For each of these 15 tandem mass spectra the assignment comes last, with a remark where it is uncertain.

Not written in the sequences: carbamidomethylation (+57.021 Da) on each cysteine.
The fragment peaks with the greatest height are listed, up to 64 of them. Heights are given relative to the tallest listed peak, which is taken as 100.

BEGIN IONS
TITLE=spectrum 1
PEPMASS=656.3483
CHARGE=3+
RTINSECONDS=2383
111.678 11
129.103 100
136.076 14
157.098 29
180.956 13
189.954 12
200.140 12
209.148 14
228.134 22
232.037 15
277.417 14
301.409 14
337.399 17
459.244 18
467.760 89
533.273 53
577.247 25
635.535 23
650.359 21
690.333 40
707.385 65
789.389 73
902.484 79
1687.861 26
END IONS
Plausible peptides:
  GVAKVDHVQMIVLDEADK: 90%
Modified residues: none
Calculated monoisotopic mass: 1966.0194 Da
Matched intensity: 79%
Backbone bonds with an ion: 8 of 17
Protein: Probable ATP-dependent RNA helicase DDX6 (DDX6, P26196)
Assigned peaks:
a(2)	129.103
b(2)	157.098
a(3)	200.140
b(3)	228.134
b(9)-NH3++	459.244
b(9)++	467.760
b(10)++	533.273
y(5)	577.247
y(6)	690.333
b(7)	707.385
y(7)	789.389
y(8)	902.484
b(16)-H2O	1687.861

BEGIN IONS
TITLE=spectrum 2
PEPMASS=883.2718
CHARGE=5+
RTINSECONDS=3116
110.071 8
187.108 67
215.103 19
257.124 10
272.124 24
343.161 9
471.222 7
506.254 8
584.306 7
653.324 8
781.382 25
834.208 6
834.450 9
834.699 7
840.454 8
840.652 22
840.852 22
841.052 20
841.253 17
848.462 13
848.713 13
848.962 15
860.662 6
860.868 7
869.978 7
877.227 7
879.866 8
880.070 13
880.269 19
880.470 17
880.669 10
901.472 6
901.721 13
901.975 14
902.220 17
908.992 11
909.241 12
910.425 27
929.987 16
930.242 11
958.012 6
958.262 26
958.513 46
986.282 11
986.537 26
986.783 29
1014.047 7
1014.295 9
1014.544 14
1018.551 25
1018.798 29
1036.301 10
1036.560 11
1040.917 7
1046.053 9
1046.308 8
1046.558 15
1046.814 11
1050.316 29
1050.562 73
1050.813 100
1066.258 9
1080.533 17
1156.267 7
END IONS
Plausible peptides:
  DVGAQILLHSHKKDILMHRWRYPSLSLHGIEGAFSGSGAK: 90%
Modified residues: none
Calculated monoisotopic mass: 4411.3124 Da
Matched intensity: 33%
Backbone bonds with an ion: 10 of 39
Protein: Cytosolic non-specific dipeptidase (CNDP2, Q96KP4)
Assigned peaks:
H immonium	110.071
a(2)	187.108
b(2)	215.103
int(GAQ)	257.124
b(3)	272.124
b(4)	343.161
b(5)	471.222
y(6)	506.254
b(6)	584.306
y(7)	653.324
y(9)	781.382
y(38)^5	840.454
y(38)^5 13C	840.652
y(38)^5 13C2	840.852
y(38)^5 13C3	841.052
precursor-NH3^5	879.866
precursor-NH3^5 13C	880.070
precursor-NH3^5 13C2	880.269
precursor-NH3^5 13C3	880.470
y(10)	910.425
y(12)	1080.533

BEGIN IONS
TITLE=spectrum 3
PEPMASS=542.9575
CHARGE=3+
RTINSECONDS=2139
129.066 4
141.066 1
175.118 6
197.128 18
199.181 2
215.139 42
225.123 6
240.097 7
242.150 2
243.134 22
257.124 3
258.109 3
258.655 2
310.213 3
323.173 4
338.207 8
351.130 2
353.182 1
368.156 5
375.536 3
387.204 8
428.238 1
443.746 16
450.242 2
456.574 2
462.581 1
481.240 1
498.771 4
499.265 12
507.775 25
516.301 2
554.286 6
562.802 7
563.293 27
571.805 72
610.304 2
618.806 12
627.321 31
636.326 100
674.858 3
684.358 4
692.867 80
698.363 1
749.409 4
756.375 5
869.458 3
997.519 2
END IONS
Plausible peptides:
  ELLQ[+0.9840]QQLQEANRR: 98%
Modified residues: deamidation on Q4
Calculated monoisotopic mass: 1625.8485 Da
Matched intensity: 79%
Backbone bonds with an ion: 10 of 12
Protein: GA-binding protein subunit beta-2 (GABPB2, Q8TAK5)
Assigned peaks:
y(1)	175.118
a(2)	215.139
b(2)-H2O	225.123
int(QL)	242.150
b(2)	243.134
int(QQ)	257.124
int(Q[+0.9840]Q)	258.109
y(4)++	258.655
y(5)++	323.173
b(3)-H2O	338.207
y(6)++	387.204
y(3)-NH3	428.238
y(7)++	443.746
y(8)-H2O++	498.771
y(8)++	507.775
y(4)	516.301
y(9)-H2O++	562.802
y(9)-NH3++	563.293
y(9)++	571.805
y(10)++	636.326
y(11)-NH3++	684.358
y(11)++	692.867
y(12)++	749.409
y(6)-NH3	756.375
y(7)-NH3	869.458
y(8)-NH3	997.519

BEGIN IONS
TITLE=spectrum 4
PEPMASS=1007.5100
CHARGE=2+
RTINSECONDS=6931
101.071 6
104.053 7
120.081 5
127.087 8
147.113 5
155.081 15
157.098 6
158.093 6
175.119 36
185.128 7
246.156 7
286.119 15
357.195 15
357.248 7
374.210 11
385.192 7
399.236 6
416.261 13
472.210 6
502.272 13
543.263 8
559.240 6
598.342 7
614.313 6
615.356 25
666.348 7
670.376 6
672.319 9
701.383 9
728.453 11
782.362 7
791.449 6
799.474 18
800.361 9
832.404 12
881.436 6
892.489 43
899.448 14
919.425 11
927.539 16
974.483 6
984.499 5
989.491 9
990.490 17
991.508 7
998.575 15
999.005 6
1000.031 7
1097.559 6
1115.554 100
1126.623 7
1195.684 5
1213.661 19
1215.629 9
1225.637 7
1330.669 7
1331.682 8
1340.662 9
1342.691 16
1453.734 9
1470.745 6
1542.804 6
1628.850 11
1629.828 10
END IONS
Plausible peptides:
  GPMVSAQESQAQAILQQAR isolated at M+1: 90%
Modified residues: none
Calculated monoisotopic mass: 2012.0109 Da
Matched intensity: 45%
Backbone bonds with an ion: 16 of 18
Protein: Collagen alpha-1(V) chain (COL5A1, P20908)
Assigned peaks:
Q immonium	101.071
M immonium	104.053
a(2)	127.087
b(2)	155.081
y(1)-NH3	158.093
y(1)	175.119
int(AI)	185.128
y(2)	246.156
b(3)	286.119
y(3)-NH3	357.195
y(3)	374.210
b(4)	385.192
y(4)	502.272
b(6)	543.263
y(5)-NH3	598.342
y(5)	615.356
y(6)	728.453
b(8)-H2O	782.362
y(7)	799.474
b(8)	800.361
y(8)	927.539
y(9)	998.575
y(10)	1126.623
y(11)	1213.661
y(12)	1342.691
y(13)-NH3	1453.734
y(13)	1470.745
y(15)	1628.850

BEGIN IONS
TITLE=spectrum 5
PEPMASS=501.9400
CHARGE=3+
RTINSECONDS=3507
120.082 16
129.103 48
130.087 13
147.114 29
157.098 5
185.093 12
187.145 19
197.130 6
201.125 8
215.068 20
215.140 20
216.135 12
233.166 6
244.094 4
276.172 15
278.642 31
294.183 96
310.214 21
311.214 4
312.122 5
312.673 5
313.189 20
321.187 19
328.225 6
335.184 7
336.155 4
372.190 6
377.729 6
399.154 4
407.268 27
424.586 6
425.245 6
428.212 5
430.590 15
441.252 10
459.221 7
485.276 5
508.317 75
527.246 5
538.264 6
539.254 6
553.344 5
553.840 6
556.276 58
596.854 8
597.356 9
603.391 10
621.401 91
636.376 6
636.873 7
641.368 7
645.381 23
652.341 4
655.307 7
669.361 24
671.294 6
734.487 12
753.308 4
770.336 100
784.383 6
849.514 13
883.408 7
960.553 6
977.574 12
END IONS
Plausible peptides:
  [+42.0106]-GDPSKQDILTIFK: 90%
Modified residues: acetylation on the N-terminus
Calculated monoisotopic mass: 1502.7981 Da
Matched intensity: 84%
Backbone bonds with an ion: 11 of 12
Protein: ADP-ribosylation factor GTPase-activating protein 3 (ARFGAP3, Q9NP61)
Assigned peaks:
F immonium	120.082
y(1)-H2O	129.103
y(1)-NH3	130.087
y(1)	147.114
int(PS-CO)	157.098
int(PS)	185.093
int(LT-CO)	187.145
int(LT-H2O)	197.130
b(2)	215.068
int(LT)	215.140
int(SK)	216.135
int(QD)	244.094
y(2)-H2O	276.172
y(2)	294.183
int(ILT-H2O)	310.214
b(3)	312.122
int(PSK)	313.189
int(ILT)	328.225
int(KQD)	372.190
b(4)	399.154
y(3)	407.268
y(11)+++	430.590
int(SKQD)	459.221
int(KQDI)	485.276
y(4)	508.317
b(5)	527.246
int(PSKQD)	556.276
y(10)++	596.854
y(10)++ 13C	597.356
y(5)-H2O	603.391
y(5)	621.401
y(11)-H2O++	636.376
y(11)-NH3++	636.873
y(11)++	645.381
b(6)	655.307
int(PSKQDI)	669.361
y(6)	734.487
b(7)-NH3	753.308
b(7)	770.336
y(7)	849.514
y(8)-NH3	960.553
y(8)	977.574

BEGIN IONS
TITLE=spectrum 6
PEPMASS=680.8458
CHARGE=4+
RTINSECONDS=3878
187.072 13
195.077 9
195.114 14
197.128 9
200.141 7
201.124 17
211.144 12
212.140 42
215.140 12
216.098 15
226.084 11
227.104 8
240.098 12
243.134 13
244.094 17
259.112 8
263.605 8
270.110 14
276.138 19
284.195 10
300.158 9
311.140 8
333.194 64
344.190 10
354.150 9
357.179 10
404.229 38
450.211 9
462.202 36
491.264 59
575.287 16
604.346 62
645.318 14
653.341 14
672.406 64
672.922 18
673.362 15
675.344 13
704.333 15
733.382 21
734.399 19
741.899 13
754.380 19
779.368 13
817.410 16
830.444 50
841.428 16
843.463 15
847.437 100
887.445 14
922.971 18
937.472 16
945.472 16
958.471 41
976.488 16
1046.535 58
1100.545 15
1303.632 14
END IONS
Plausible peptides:
  M[+15.9949]KGELEQTKDKLEQAQNELSAWK: 99%
Modified residues: oxidation on M1
Calculated monoisotopic mass: 2719.3487 Da
Matched intensity: 58%
Backbone bonds with an ion: 12 of 22
Protein: Pre-mRNA-splicing regulator WTAP (WTAP, Q15007)
Assigned peaks:
int(GE)	187.072
int(LS)	201.124
b(2)-CH4SO	212.140
int(EL-CO)	215.140
int(NE-CO)	216.098
int(NE-H2O)	226.084
int(EL)	243.134
int(NE)	244.094
b(2)-NH3	259.112
b(2)	276.138
int(GEL)	300.158
y(2)	333.194
int(NEL)	357.179
y(3)	404.229
b(4)	462.202
y(4)	491.264
b(5)	575.287
y(5)	604.346
b(6)	704.333
y(6)	733.382
y(7)	847.437
b(16)++	937.472
y(8)-NH3	958.471
y(9)	1046.535
y(11)	1303.632

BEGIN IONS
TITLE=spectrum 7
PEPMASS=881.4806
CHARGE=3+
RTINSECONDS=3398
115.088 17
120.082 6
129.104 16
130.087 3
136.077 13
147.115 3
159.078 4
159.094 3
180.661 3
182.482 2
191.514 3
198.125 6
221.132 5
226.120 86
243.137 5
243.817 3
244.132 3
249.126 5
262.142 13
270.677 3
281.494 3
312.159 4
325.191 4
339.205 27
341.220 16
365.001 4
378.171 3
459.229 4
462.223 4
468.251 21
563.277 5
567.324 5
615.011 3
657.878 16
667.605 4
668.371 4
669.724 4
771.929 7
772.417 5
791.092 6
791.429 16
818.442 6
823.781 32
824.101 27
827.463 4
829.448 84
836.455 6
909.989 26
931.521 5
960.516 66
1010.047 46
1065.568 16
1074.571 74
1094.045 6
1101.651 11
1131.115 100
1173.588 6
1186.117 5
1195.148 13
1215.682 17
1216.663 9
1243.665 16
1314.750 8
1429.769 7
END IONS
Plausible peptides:
  GVPQIEVTFEIDVNGILRVTAEDK: 99%
Modified residues: none
Calculated monoisotopic mass: 2641.3963 Da
Matched intensity: 77%
Backbone bonds with an ion: 18 of 23
Protein: Endoplasmic reticulum chaperone BiP (HSPA5, P11021)
Assigned peaks:
F immonium	120.082
a(2)	129.104
y(1)-NH3	130.087
y(1)	147.115
int(PQ-CO)	198.125
int(TF-CO)	221.132
int(PQ)	226.120
int(IE)	243.137
y(2)-H2O	244.132
int(TF)	249.126
y(2)	262.142
int(VPQ)	325.191
int(PQI)	339.205
int(TFE)	378.171
y(4)	462.223
int(PQIE)	468.251
y(5)	563.277
y(12)++	657.878
int(PQIEVT)	668.371
y(14)++	771.929
y(7)	818.442
y(22)+++	829.448
y(15)++	836.455
y(16)++	909.989
y(8)	931.521
y(17)++	960.516
y(18)++	1010.047
y(19)-H2O++	1065.568
y(19)++	1074.571
y(20)++	1131.115
y(21)++	1195.148
y(11)	1215.682
y(22)++	1243.665
y(12)	1314.750
y(13)	1429.769

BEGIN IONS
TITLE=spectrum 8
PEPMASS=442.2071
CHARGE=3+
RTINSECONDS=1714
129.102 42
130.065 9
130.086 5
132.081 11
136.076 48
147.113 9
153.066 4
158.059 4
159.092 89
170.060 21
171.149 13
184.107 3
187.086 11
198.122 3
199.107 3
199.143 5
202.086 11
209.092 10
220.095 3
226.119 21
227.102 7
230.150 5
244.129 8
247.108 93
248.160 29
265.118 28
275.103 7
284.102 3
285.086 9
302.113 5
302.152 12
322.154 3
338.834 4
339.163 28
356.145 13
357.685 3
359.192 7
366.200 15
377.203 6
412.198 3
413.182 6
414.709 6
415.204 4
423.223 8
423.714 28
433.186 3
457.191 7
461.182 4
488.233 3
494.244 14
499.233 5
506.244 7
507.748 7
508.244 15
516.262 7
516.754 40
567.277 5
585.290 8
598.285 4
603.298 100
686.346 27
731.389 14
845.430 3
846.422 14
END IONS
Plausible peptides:
  EYWN[+0.9840]KPEETK: 99%
Modified residues: deamidation on N4
Calculated monoisotopic mass: 1323.5983 Da
Matched intensity: 65%
Backbone bonds with an ion: 9 of 9
Protein: Malonate--CoA ligase ACSF3, mitochondrial (ACSF3, Q4G176)
Assigned peaks:
y(1)-H2O	129.102
y(1)-NH3	130.086
Y immonium	136.076
y(1)	147.113
W immonium	159.092
int(PE-CO)	199.107
int(PE-H2O)	209.092
int(PE)	227.102
y(2)-H2O	230.150
int(N[+0.9840]K)	244.129
y(2)	248.160
a(2)	265.118
b(2)-H2O	275.103
int(WN[+0.9840])	302.113
y(5)++	302.152
int(PEE)	356.145
y(6)-NH3++	357.685
y(3)-H2O	359.192
y(6)++	366.200
y(3)	377.203
y(7)-H2O++	414.709
y(7)-NH3++	415.204
y(7)++	423.714
int(PEET)	457.191
b(3)-H2O	461.182
y(4)-H2O	488.233
y(4)	506.244
y(8)-H2O++	507.748
y(8)-NH3++	508.244
y(8)++	516.754
y(5)-H2O	585.290
y(9)++	598.285
y(5)	603.298
y(6)	731.389
y(7)	846.422

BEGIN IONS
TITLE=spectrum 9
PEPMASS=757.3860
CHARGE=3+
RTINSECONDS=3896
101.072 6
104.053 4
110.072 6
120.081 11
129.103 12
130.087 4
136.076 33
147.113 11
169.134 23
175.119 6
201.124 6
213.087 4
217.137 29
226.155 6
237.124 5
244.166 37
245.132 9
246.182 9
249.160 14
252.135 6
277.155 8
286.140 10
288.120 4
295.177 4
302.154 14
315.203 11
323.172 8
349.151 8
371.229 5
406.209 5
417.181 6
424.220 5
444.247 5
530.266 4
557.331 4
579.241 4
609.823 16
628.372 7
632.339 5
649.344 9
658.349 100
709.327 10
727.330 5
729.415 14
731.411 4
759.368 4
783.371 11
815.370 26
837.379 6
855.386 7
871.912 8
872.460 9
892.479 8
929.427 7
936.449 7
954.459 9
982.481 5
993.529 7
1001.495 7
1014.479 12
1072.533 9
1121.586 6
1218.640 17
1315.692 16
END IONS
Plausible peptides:
  LYTEGYQVPPGATYTAIEAPK isolated at M+1: 90%
Modified residues: none
Calculated monoisotopic mass: 2268.1314 Da
Matched intensity: 61%
Backbone bonds with an ion: 15 of 20
Protein: NADH dehydrogenase [ubiquinone] iron-sulfur protein 2, mitochondrial (NDUFS2, O75306)
Assigned peaks:
Q immonium	101.072
y(1)-H2O	129.103
y(1)-NH3	130.087
Y immonium	136.076
y(1)	147.113
y(2)-H2O	226.155
y(2)	244.166
a(2)	249.160
int(PPG)	252.135
b(2)	277.155
int(TEG)	288.120
y(3)	315.203
int(PPGA)	323.172
int(GYQ)	349.151
int(PPGAT)	424.220
y(4)	444.247
y(5)	557.331
y(12)++	609.823
y(6)	628.372
y(13)-H2O++	649.344
y(13)++	658.349
b(6)-H2O	709.327
b(6)	727.330
y(7)	729.415
b(7)-H2O	837.379
b(7)	855.386
y(8)	892.479
b(8)-H2O	936.449
b(8)	954.459
y(9)	993.529
y(11)	1121.586
y(12)	1218.640
y(13)	1315.692

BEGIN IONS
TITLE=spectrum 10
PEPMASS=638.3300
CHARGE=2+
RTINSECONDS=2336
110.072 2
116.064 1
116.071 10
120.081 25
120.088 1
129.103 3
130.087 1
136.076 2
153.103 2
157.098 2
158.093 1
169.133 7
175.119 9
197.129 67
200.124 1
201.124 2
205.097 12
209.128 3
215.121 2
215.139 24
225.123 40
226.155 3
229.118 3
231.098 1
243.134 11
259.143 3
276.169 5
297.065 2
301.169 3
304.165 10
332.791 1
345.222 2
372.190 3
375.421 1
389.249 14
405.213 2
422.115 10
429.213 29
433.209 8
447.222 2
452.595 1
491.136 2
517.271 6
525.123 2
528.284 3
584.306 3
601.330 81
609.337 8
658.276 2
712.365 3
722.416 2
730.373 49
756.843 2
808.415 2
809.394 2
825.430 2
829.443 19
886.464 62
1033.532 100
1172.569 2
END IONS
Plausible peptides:
  [+42.0106]-TVFGVEPDLTR: 99%
Modified residues: acetylation on the N-terminus
Calculated monoisotopic mass: 1274.6507 Da
Matched intensity: 80%
Backbone bonds with an ion: 8 of 10
Protein: Cytosolic non-specific dipeptidase (CNDP2, Q96KP4)
Assigned peaks:
a(1)	116.071
F immonium	120.081
int(GV-CO)	129.103
int(GV)	157.098
y(1)-NH3	158.093
y(1)	175.119
int(VE-CO)	201.124
int(FG)	205.097
a(2)	215.139
b(2)-H2O	225.123
int(VE)	229.118
b(2)	243.134
y(2)-NH3	259.143
y(2)	276.169
y(5)++	301.169
int(VFG)	304.165
b(3)-H2O	372.190
y(3)	389.249
b(4)-H2O	429.213
int(FGVE)	433.209
b(4)	447.222
y(9)++	517.271
b(5)-H2O	528.284
y(5)-NH3	584.306
y(5)	601.330
y(6)-H2O	712.365
y(6)	730.373
y(7)	829.443
y(8)	886.464
y(9)	1033.532

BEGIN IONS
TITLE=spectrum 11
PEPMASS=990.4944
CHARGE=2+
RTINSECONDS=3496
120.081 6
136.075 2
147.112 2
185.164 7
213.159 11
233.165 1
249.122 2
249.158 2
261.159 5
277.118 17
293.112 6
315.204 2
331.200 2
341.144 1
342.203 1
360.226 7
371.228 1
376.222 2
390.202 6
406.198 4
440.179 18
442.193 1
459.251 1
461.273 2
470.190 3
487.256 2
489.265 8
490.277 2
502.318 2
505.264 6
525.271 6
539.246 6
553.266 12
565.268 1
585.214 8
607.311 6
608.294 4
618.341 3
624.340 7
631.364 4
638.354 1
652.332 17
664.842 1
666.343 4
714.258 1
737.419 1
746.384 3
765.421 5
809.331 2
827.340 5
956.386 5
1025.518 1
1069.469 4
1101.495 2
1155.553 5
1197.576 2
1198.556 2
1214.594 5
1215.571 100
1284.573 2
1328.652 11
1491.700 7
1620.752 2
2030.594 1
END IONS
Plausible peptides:
  VLFEYIPQN[+0.9840]EDELELK: 75%
  VLFEYIPQ[+0.9840]NEDELELK: 25%
The fragments leave the site open.
Protein: CD2-associated protein (CD2AP, Q9Y5K6)
Assigned peaks (first sequence):
F immonium	120.081
Y immonium	136.075
y(1)	147.112
a(2)	185.164
b(2)	213.159
int(LF-CO)	233.165
int(FE-CO)	249.122
int(LF)	261.159
int(FE)	277.118
int(EY)	293.112
int(PQN[+0.9840])	341.144
b(3)	360.226
y(3)-H2O	371.228
int(LFE)	390.202
int(EYI)	406.198
int(FEY)	440.179
a(4)	461.273
int(PQN[+0.9840]E)	470.190
b(4)	489.265
y(4)	502.318
int(LFEY)	553.266
int(PQN[+0.9840]ED)	585.214
y(10)++	608.294
a(5)	624.340
y(5)	631.364
b(5)	652.332
y(11)++	664.842
int(PQN[+0.9840]EDE)	714.258
a(6)	737.419
y(6)	746.384
b(6)	765.421
y(9)-NH3	1101.495
y(10)-H2O	1197.576
y(10)-NH3	1198.556
y(10)	1215.571
y(11)	1328.652
y(12)	1491.700
y(13)	1620.752

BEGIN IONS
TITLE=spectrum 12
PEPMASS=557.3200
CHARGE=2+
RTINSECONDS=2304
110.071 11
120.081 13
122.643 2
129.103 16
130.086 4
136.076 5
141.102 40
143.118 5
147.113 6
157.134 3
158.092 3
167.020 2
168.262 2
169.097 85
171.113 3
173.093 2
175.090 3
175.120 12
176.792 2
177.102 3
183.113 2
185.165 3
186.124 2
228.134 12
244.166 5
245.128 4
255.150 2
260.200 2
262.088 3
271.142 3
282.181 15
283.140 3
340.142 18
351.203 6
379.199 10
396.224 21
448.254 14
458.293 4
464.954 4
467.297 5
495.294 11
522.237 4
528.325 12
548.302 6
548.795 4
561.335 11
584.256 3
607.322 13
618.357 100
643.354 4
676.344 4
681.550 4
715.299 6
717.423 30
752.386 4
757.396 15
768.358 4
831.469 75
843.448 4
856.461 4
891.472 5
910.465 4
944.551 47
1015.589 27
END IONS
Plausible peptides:
  PAINVGLSVSR isolated at M+1: 90%
Modified residues: none
Calculated monoisotopic mass: 1111.6350 Da
Matched intensity: 71%
Backbone bonds with an ion: 8 of 10
Protein: ATP synthase F(1) complex subunit alpha, mitochondrial (ATP5F1A, P25705)
Assigned peaks:
a(2)	141.102
int(GL-CO)	143.118
y(1)-NH3	158.092
b(2)	169.097
int(GL)	171.113
y(1)	175.120
int(IN)	228.134
y(2)-NH3	245.128
int(NVG)	271.142
b(3)	282.181
b(4)-NH3	379.199
b(4)	396.224
y(4)	448.254
a(5)	467.297
b(5)	495.294
y(5)	561.335
y(6)	618.357
y(7)	717.423
y(8)	831.469
y(9)	944.551
y(10)	1015.589

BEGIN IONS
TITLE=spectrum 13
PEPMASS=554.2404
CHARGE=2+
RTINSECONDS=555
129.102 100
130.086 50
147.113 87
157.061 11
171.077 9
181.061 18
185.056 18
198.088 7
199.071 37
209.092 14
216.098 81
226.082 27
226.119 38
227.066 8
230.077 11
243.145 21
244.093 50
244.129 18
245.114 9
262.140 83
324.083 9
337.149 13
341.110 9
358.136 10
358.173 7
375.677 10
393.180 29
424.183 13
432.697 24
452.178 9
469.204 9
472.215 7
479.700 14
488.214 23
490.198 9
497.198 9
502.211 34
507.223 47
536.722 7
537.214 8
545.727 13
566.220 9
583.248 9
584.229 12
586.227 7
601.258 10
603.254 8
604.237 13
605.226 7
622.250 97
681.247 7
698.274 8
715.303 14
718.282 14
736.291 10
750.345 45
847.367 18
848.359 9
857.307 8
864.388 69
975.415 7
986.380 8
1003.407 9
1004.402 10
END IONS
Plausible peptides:
  NENKDNMDK: 99%
Modified residues: none
Calculated monoisotopic mass: 1106.4662 Da
Matched intensity: 75%
Backbone bonds with an ion: 7 of 8
Protein: Heat shock 70 kDa protein 4L (HSPA4L, O95757)
Assigned peaks:
y(1)-H2O	129.102
y(1)-NH3	130.086
y(1)	147.113
a(2)	216.098
b(2)-H2O	226.082
b(2)-NH3	227.066
int(DN)	230.077
int(NK)	243.145
b(2)	244.093
y(2)-H2O	244.129
y(2)-NH3	245.114
y(2)	262.140
b(3)-NH3	341.110
b(3)	358.136
int(NKD)	358.173
y(6)++	375.677
y(3)	393.180
y(7)-NH3++	424.183
y(7)++	432.697
b(4)-NH3	469.204
int(NKDN)	472.215
y(8)-H2O++	488.214
y(4)-NH3	490.198
y(4)	507.223
precursor-NH3++	545.727
b(5)-H2O	583.248
b(5)-NH3	584.229
b(5)	601.258
y(5)-H2O	604.237
y(5)-NH3	605.226
y(5)	622.250
b(6)-NH3	698.274
b(6)	715.303
y(6)	750.345
y(7)-NH3	847.367
y(7)	864.388
y(8)-H2O	975.415

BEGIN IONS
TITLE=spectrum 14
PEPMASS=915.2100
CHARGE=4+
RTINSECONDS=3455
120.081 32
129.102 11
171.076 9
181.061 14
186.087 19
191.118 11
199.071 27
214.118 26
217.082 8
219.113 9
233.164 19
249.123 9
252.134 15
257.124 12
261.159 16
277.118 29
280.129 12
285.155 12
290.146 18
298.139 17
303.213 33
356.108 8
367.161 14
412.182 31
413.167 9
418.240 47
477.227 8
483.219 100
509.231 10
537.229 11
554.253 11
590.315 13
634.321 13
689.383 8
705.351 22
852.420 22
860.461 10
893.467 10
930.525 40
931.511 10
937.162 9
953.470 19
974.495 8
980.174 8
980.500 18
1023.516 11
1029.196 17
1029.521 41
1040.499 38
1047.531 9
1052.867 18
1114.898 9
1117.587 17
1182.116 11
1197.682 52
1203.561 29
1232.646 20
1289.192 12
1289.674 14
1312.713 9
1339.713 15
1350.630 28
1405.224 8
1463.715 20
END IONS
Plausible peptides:
  ESVNAAFEMTLTEGSKLEKKLFYSTFATDDRK isolated at M+1: 90%
Modified residues: none
Calculated monoisotopic mass: 3655.8080 Da
Matched intensity: 71%
Backbone bonds with an ion: 21 of 31
Protein: Enoyl-CoA hydratase, mitochondrial (ECHS1, P30084)
Assigned peaks:
F immonium	120.081
y(1)-H2O	129.102
int(NA)	186.087
int(AF-CO)	191.118
b(2)-H2O	199.071
int(VN)	214.118
b(2)	217.082
int(AF)	219.113
int(LF-CO)	233.164
int(TF)	249.123
int(NAA)	257.124
int(LF)	261.159
int(FE)	277.118
int(VNA)	285.155
b(3)-H2O	298.139
y(2)	303.213
b(4)-H2O	412.182
b(4)-NH3	413.167
y(3)	418.240
b(5)-H2O	483.219
b(6)-H2O	554.253
y(5)	634.321
y(6)	705.351
y(7)	852.420
y(14)++	860.461
y(23)+++	893.467
y(8)	953.470
y(25)+++	980.174
y(25)+++ 13C	980.500
y(26)+++	1029.196
y(9)	1040.499
y(27)+++	1052.867
y(19)++	1117.587
y(20)++	1182.116
y(10)	1203.561
y(21)++	1232.646
y(22)++	1289.192
y(23)++	1339.713
y(11)	1350.630
y(24)++	1405.224
y(12)	1463.715

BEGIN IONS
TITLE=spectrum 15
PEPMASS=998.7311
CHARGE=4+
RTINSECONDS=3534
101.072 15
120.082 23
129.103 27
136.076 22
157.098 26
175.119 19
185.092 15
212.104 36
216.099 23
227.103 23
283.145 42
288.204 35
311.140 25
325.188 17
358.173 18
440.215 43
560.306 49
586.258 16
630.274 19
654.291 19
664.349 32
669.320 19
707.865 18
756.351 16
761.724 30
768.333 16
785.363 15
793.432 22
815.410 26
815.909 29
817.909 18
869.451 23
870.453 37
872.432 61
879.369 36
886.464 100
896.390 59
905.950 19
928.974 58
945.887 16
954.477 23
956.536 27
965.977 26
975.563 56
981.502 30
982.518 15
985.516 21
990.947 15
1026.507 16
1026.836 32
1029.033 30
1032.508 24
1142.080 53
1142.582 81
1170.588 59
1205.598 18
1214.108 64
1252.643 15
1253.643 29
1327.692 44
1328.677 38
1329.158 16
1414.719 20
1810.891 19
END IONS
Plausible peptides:
  FYSQQNQPNLDTQSGPESLLNSQSPESKPQTPSQTK isolated at M+1: 90%
Modified residues: none
Calculated monoisotopic mass: 3989.8879 Da
Matched intensity: 67%
Backbone bonds with an ion: 16 of 35
Protein: Zinc finger MYM-type protein 3 (ZMYM3, Q14202)
Assigned peaks:
Q immonium	101.072
F immonium	120.082
y(1)-H2O	129.103
Y immonium	136.076
int(SP-CO)	157.098
int(SP)	185.092
int(PN)	212.104
int(SQ)	216.099
int(PE)	227.103
a(2)	283.145
b(2)	311.140
int(PNL)	325.188
int(PNLD)	440.215
y(5)	560.306
b(5)	654.291
y(12)++	664.349
int(PNLDTQ)	669.320
y(13)++	707.865
y(21)+++	761.724
b(6)	768.333
y(15)++	815.410
y(15)++ 13C	815.909
y(16)++	872.432
b(7)-NH3	879.369
y(8)	886.464
b(7)	896.390
y(17)++	928.974
y(18)++	985.516
y(19)++	1029.033
y(29)+++	1032.508
y(21)++	1142.080
y(21)++ 13C	1142.582
y(22)++	1170.588
y(23)-NH3++	1205.598
y(23)++	1214.108
y(12)	1327.692
y(13)	1414.719

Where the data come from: Origin (species): Homo sapiens. The protease used was trypsin. The peptide ions were fragmented by HCD.